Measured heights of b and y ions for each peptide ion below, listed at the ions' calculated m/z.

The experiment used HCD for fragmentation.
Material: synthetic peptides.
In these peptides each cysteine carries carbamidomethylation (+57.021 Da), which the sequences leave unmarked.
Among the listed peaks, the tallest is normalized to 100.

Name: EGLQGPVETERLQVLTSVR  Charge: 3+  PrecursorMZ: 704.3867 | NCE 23
[
(187.071 4) [b2]
(300.155 4) [b3]
(428.214 7) [b4]
(462.267 2) [y4]
(485.235 3) [b5]
(536.335 2) [y9(2+)]
(575.351 5) [y5]
(600.857 2) [y10(2+)]
(651.380 11) [y11(2+)]
(655.341 1) [b12(2+)]
(674.420 5) [y6]
(715.902 16) [y12(2+)]
(765.436 2) [y13(2+)]
(802.478 2) [y7]
(813.962 43) [y14(2+)]
(842.473 100) [y15(2+)]
(906.502 22) [y16(2+)]
]

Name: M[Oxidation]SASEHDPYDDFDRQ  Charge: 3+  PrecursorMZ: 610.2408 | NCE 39
[
(147.076 11) [y1]
(235.075 25) [b2]
(303.178 69) [y2]
(306.112 10) [b3]
(330.126 2) [b6(2+)]
(387.640 3) [b7(2+)]
(393.144 2) [b4]
(418.204 25) [y3]
(522.186 14) [b5]
(528.225 5) [y8(2+)]
(565.273 82) [y4]
(654.268 3) [y10(2+)]
(659.245 2) [b6]
(680.300 68) [y5]
(774.272 5) [b7]
(795.327 72) [y6]
(841.340 2) [y14(2+)]
(958.390 30) [y7]
(1055.443 100) [y8]
(1170.470 11) [y9]
(1307.529 1) [y10]
]

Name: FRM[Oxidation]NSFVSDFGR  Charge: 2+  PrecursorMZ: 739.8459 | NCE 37
[
(175.119 23) [y1]
(232.140 5) [y2]
(304.177 10) [b2]
(379.209 100) [y3]
(494.236 4) [y4]
(581.268 11) [y5]
(680.336 9) [y6]
(799.356 2) [b6]
(827.405 8) [y7]
(898.424 1) [b7]
(914.437 8) [y8]
(1028.480 10) [y9]
(1100.483 4) [b9]
]

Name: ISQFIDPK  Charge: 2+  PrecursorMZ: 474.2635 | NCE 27
[
(147.113 4) [y1]
(201.123 15) [b2]
(244.166 100) [y2]
(329.182 6) [b3]
(359.193 8) [y3]
(374.205 3) [y6(2+)]
(417.721 1) [y7(2+)]
(472.277 8) [y4]
(476.250 8) [b4]
(589.334 2) [b5]
(619.345 27) [y5]
(704.361 5) [b6]
(747.404 25) [y6]
(834.436 56) [y7]
]

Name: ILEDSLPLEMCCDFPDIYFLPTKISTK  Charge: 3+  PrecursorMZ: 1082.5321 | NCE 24
[
(227.175 29) [b2]
(335.193 3) [y3]
(356.218 9) [b3]
(471.245 12) [b4]
(558.277 32) [b5]
(671.361 35) [b6]
(761.929 6) [y13(2+)]
(774.472 29) [y7]
(887.556 6) [y8]
(1034.625 6) [y9]
(1053.008 9) [y17(2+)]
(1118.528 12) [y18(2+)]
(1197.688 6) [y10]
(1288.118 100) [y21(2+)]
(1310.772 6) [y11]
(1344.660 6) [y22(2+)]
(1445.689 6) [y24(2+)]
(1510.211 9) [y25(2+)]
(1522.852 9) [y13]
(1669.920 3) [y14]
]

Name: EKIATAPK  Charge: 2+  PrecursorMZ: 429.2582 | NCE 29
[
(147.113 16) [y1]
(244.166 97) [y2]
(258.145 10) [b2]
(315.203 25) [y3]
(364.737 17) [y7(2+)]
(371.229 14) [b3]
(416.250 26) [y4]
(487.287 84) [y5]
(600.372 100) [y6]
(614.351 3) [b6]
(728.466 2) [y7]
]

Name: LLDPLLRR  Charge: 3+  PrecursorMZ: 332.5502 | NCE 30
[
(175.119 8) [y1]
(279.198 2) [y4(2+)]
(327.724 100) [y5(2+)]
(385.238 6) [y6(2+)]
(441.780 8) [y7(2+)]
(444.304 2) [y3]
(557.388 2) [y4]
(654.441 2) [y5]
]

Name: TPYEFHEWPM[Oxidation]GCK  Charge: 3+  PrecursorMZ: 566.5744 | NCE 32
[
(147.113 11) [y1]
(199.108 18) [b2]
(304.630 23) [y5(2+)]
(307.143 9) [y2]
(362.171 3) [b3]
(364.165 22) [y3]
(388.174 14) [b6(2+)]
(397.670 4) [y6(2+)]
(452.695 11) [b7(2+)]
(491.214 5) [b4]
(511.200 11) [y4]
(530.721 25) [y8(2+)]
(545.735 5) [b8(2+)]
(594.261 1) [b9(2+)]
(604.255 23) [y9(2+)]
(608.253 100) [y5]
(638.282 6) [b5]
(668.776 25) [y10(2+)]
(750.308 71) [y11(2+)]
(775.341 9) [b6]
(794.332 32) [y6]
(798.834 28) [y12(2+)]
(904.384 13) [b7]
(923.375 24) [y7]
(1060.434 9) [y8]
(1090.463 3) [b8]
(1207.502 5) [y9]
(1336.545 1) [y10]
]

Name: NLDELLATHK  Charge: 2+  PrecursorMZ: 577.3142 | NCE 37
[
(147.113 98) [y1]
(228.134 76) [b2]
(284.172 100) [y2]
(343.161 57) [b3]
(385.219 93) [y3]
(456.257 86) [y4]
(569.341 74) [y5]
(682.425 48) [y6]
(811.467 50) [y7]
(926.494 100) [y8]
]

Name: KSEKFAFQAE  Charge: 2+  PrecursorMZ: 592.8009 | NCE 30
[
(148.060 65) [y1]
(216.134 9) [b2]
(219.098 100) [y2]
(345.177 16) [b3]
(419.727 15) [b7(2+)]
(473.272 29) [b4]
(483.756 39) [b8(2+)]
(494.225 19) [y4]
(519.274 54) [b9(2+)]
(565.262 11) [y5]
(620.340 19) [b5]
(691.377 39) [b6]
(712.330 6) [y6]
(838.446 46) [b7]
(840.425 10) [y7]
(966.504 63) [b8]
(969.468 15) [y8]
(1037.542 12) [b9]
(1056.500 44) [y9]
]